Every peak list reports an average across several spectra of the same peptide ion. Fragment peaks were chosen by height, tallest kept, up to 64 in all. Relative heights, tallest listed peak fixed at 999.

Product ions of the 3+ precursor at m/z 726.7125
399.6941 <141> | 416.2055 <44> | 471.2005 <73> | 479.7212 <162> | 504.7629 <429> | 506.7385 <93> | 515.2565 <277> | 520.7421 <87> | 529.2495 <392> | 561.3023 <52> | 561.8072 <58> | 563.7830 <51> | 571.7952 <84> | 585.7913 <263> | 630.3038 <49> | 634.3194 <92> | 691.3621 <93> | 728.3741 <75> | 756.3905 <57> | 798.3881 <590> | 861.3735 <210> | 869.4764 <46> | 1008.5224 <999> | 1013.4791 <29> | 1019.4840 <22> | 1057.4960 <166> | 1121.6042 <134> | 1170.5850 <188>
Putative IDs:
1) WDKPGYNPVIPLPADVPGDK	90%
Mods: none | Chemical formula: C102H152N24O29 | Residues the ladder does not order: W1-N7, P13-A14, D15-V16, P17-K20
Marked peaks: 416.2055 (y_4) | 630.3038 (y_6 +DV) | 798.3881 (y_8 +PA) | 399.6941 (y_8^2) | 1008.5224 (y_10 +PL) | 504.7629 (y_10^2) | 1121.6042 (y_11 +I) | 561.3023 (y_11^2) | 861.3735 (b_7) | 479.7212 (b_8^2 +P) | 1057.4960 (b_9 +V) | 529.2495 (b_9^2) | 1170.5850 (b_10 +I) | 585.7913 (b_10^2) | 634.3194 (b_11^2 +P) | 471.2005 (b_8-NH3^2) | 520.7421 (b_9-NH3^2) | 561.8072 (y_11^2 iso1)

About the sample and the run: Species sampled: Zea mays. Precursors were fragmented using CID.